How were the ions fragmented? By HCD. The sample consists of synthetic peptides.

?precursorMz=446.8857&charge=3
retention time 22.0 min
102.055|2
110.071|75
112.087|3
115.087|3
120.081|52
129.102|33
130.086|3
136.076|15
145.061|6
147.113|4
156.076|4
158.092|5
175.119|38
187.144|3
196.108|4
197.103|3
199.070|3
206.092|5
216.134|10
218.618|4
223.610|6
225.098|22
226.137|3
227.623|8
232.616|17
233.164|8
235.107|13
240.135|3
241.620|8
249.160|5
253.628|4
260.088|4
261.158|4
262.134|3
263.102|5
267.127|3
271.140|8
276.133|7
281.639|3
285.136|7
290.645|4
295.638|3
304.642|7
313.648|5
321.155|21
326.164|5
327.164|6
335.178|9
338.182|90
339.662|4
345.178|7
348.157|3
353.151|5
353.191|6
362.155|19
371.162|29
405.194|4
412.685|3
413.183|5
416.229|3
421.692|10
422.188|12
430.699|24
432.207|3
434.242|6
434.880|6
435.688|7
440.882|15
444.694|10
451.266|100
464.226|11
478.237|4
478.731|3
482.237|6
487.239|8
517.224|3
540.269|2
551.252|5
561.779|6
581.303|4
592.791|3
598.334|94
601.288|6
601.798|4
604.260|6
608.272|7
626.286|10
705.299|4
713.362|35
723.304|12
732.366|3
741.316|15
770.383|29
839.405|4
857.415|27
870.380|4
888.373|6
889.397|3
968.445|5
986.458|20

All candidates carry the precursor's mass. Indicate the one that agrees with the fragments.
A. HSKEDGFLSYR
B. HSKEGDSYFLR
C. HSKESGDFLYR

C, namely HSKESGDFLYR. b and y ions matched: 9 for A, 11 for B and 19 for C.

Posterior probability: 99%
Peak labels: Imm-E = 102.055, Imm-H = 110.071, Imm-R-NH3 = 112.087, Imm-F = 120.081, Imm-Y = 136.076, internal SG = 145.061, y1-NH3 = 158.092, y1 = 175.119, a2 = 197.103, internal SK = 216.134, b2 = 225.098, y3^2 = 226.137, b4-H2O^2 = 232.616, internal FL-CO = 233.164, internal DF-CO = 235.107, b4^2 = 241.620, internal SGD = 260.088, internal FL = 261.158, internal DF = 263.102, b5-H2O^2 = 276.133, b5^2 = 285.136, b6-H2O^2 = 304.642, b6^2 = 313.648, y2-NH3 = 321.155, internal SKE-H2O = 327.164, y2 = 338.182, internal SKE = 345.178, b3 = 353.191, b7-H2O^2 = 362.155, b7^2 = 371.162, internal SKES = 432.207, y3-NH3 = 434.242, b8-H2O^2 = 435.688, p-H2O^3 = 440.882, b8^2 = 444.694, y3 = 451.266, b4-H2O = 464.226, b4 = 482.237, b5-H2O = 551.252, y4-NH3 = 581.303, y4 = 598.334, b6-H2O = 608.272, b6 = 626.286, y5 = 713.362, b7-H2O = 723.304, b7 = 741.316, y6 = 770.383, y7-H2O = 839.405, y7 = 857.415, b8-H2O = 870.380, y8-H2O = 968.445, y8 = 986.458